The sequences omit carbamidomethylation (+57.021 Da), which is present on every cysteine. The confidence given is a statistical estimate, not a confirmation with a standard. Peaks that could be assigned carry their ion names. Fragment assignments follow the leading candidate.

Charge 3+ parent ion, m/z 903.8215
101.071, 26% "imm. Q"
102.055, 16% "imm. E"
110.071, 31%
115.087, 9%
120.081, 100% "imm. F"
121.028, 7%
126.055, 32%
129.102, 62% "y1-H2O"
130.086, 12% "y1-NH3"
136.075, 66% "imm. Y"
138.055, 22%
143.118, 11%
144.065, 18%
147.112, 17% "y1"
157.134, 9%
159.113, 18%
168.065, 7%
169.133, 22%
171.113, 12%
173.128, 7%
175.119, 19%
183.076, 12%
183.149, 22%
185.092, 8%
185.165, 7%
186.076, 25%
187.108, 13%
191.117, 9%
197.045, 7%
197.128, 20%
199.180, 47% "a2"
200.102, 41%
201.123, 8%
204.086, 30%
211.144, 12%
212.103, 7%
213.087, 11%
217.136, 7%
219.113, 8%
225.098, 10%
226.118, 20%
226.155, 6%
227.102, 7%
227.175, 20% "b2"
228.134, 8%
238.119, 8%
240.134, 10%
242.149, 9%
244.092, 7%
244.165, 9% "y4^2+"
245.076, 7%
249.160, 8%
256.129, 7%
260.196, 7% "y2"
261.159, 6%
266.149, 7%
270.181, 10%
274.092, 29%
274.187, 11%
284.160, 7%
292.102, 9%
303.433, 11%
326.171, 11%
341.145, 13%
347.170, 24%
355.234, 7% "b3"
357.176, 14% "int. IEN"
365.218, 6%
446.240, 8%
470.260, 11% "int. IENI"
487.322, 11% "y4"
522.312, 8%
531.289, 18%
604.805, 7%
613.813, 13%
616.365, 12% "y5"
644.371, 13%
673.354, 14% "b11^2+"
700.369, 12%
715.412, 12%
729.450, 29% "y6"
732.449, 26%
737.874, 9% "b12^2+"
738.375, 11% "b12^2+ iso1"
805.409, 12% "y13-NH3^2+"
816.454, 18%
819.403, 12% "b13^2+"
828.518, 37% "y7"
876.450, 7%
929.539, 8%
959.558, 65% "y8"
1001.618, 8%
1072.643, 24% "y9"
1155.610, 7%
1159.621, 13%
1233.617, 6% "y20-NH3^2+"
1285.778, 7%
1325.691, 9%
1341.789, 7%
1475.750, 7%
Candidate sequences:
* LIQKKLEDDFDEYIMVIENIIK: very high
Elemental formula: C124H201N27O38S
Theoretical neutral mass: 2708.4347 Da
Error: +3.0 ppm
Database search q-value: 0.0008
Protein match: Complement C3 (C3, Q2UVX4)
Taxon: Bos taurus
Residues the ladder does not order: K4-D11, N19-I20

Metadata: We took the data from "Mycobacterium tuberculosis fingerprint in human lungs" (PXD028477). The study covers Homo sapiens and Mycobacterium tuberculosis H37Rv. The sample: material: exhaled breath condensate; extract: total protein, trypsin digest. Proteolysis: trypsin. Which instrument? Q Exactive HF-X.